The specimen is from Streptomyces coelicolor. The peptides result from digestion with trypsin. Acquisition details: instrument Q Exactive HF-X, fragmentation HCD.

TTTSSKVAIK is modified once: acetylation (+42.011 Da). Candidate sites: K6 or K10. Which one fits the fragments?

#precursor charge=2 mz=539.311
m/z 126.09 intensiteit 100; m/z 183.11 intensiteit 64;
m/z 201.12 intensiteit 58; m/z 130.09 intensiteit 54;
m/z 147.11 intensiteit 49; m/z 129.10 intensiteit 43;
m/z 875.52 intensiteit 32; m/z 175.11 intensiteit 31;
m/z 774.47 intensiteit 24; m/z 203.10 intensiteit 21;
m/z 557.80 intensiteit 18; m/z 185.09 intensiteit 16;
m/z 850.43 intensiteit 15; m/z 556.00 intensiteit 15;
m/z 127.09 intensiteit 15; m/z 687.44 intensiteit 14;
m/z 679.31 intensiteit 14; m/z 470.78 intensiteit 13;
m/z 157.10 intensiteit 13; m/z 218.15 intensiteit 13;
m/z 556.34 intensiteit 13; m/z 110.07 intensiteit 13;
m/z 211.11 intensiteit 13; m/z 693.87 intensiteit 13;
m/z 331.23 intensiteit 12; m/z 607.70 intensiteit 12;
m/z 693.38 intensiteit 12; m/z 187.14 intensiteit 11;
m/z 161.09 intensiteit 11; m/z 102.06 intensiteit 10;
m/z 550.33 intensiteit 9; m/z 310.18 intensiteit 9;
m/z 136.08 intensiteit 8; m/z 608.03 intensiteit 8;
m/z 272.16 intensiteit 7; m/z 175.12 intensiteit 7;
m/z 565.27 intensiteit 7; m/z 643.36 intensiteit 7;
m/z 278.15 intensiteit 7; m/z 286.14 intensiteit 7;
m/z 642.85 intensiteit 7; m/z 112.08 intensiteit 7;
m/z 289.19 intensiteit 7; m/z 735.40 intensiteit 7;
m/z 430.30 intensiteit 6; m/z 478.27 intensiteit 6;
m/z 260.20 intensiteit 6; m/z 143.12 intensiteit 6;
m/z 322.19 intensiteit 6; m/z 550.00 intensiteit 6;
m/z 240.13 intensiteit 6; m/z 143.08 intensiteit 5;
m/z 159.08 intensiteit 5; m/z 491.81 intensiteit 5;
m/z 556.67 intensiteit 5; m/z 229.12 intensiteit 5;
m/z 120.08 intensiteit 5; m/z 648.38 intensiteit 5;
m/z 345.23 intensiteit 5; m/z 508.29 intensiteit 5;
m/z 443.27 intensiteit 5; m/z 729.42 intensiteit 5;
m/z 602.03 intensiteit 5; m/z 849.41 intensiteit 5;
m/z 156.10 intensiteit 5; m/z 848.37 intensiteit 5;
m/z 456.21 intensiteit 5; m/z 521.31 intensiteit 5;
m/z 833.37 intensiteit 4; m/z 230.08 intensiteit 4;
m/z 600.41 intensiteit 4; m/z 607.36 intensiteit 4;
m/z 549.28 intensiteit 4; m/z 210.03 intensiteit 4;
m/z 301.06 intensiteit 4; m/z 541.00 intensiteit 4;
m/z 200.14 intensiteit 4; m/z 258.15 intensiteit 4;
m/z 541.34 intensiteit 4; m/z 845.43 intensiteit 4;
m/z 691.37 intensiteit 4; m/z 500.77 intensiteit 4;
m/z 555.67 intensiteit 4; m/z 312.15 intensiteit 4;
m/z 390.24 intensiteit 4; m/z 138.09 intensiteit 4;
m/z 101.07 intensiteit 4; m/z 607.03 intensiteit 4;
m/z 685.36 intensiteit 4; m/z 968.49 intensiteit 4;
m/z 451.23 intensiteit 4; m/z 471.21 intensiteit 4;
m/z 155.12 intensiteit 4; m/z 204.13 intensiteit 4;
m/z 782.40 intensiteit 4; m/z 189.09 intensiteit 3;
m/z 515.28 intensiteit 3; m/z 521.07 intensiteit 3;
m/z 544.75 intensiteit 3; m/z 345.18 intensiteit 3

The modification sits at K6, so the peptide is TTTSSK(ac)VAIK. Placement on K6 fits y1 at 147.11, y3 at 331.23 and y4 at 430.30; placement on K10 does not.

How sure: secure
Interpreted peaks:
imm K(ac)-17: 126.09
y1-17: 130.09
y1: 147.11
y1-18: 129.10
y8: 875.52
a2: 175.11
y7: 774.47
b2: 203.10
b2-18: 185.09
y6: 687.44
y3: 331.23
b3-18: 286.14
y4: 430.30
y2: 260.20
imm K(ac): 143.12
y5: 600.41
int. SSK(ac): 345.18